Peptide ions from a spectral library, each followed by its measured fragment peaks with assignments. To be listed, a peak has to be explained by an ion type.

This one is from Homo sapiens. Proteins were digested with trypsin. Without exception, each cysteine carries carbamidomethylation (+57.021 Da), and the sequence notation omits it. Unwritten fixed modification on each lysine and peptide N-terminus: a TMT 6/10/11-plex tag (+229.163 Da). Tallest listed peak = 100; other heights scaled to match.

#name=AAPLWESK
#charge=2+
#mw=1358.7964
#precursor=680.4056
230.170 100 (whole tag) / 301.207 70 (b1)
372.244 64 (b2) / 988.568 50 (y6)
463.308 34 (y2) / 344.249 34 (a2)
273.212 33 (a1) / 778.430 31 (y4)
592.351 28 (y3) / 376.276 20 (y1)
582.381 19 (b4) / 1059.603 13 (y7)
554.384 10 (a4) / 891.513 9 (y5)
159.091 9 (W immonium) / 740.464 9 (a5)
768.458 9 (b5) / 183.149 9 (int. PL-CO)
897.507 8 (b6) / 469.297 7 (b3)
211.144 6 (int. PL) / 397.222 5 (int. PLW)
526.267 5 (int. PLWE) / 169.097 5 (int. AP)
574.339 3 (y3-H2O) / 316.127 3 (int. WE)
282.182 2 (int. APL) / 869.510 2 (a6)
141.102 2 (int. AP-CO) / 970.563 2 (y6-H2O)
300.171 2 (int. LW)
Estimated confidence: high

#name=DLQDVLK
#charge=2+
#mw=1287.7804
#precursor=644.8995
230.170 100 (whole tag) / 701.367 68 (b4)
345.197 39 (b1) / 376.276 38 (y1)
588.429 25 (y3) / 800.436 23 (b5)
489.361 20 (y2) / 458.282 17 (b2)
586.339 14 (b3) / 944.597 12 (y6)
703.455 12 (y4) / 913.515 10 (b6)
831.514 9 (y5) / 430.286 9 (a2)
558.342 4 (a3)
Estimated confidence: high

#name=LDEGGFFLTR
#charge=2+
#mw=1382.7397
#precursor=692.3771
120.081 100 (F immonium) / 230.170 99 (whole tag)
175.119 68 (y1) / 926.472 67 (y8)
848.439 56 (b6) / 458.279 46 (b2)
701.364 40 (b5) / 797.426 32 (y7)
995.503 28 (b7) / 158.092 15 (y1-NH3)
1041.504 14 (y9) / 315.260 12 (a1)
820.438 11 (a6) / 343.254 10 (b1)
409.189 9 (int. GGFF) / 683.365 8 (p-H2O^2)
259.140 8 (y2-NH3) / 1108.600 8 (b8)
Estimated confidence: high

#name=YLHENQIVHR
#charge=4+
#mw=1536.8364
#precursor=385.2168
110.072 100 (H immonium) / 175.119 42 (y1)
506.318 38 (b2) / 312.178 26 (y2)
393.233 23 (b1) / 411.246 20 (y3)
230.170 18 (whole tag) / 643.378 18 (b3)
886.464 8 (b5) / 237.135 8 (int. VH)
102.055 7 (E immonium) / 158.092 7 (y1-NH3)
101.071 7 (Q immonium) / 365.240 6 (a1)
295.152 6 (y2-NH3) / 772.421 6 (b4)
112.087 4 (R-NH3 immonium) / 478.322 4 (a2)
294.170 4 (y2-H2O) / 136.075 2 (Y immonium)
243.108 2 (int. NQ) / 499.250 2 (b6-NH3^2)
524.333 2 (y4) / 615.388 2 (a3)
209.140 1 (int. VH-CO) / 507.765 1 (b6^2)
Estimated confidence: high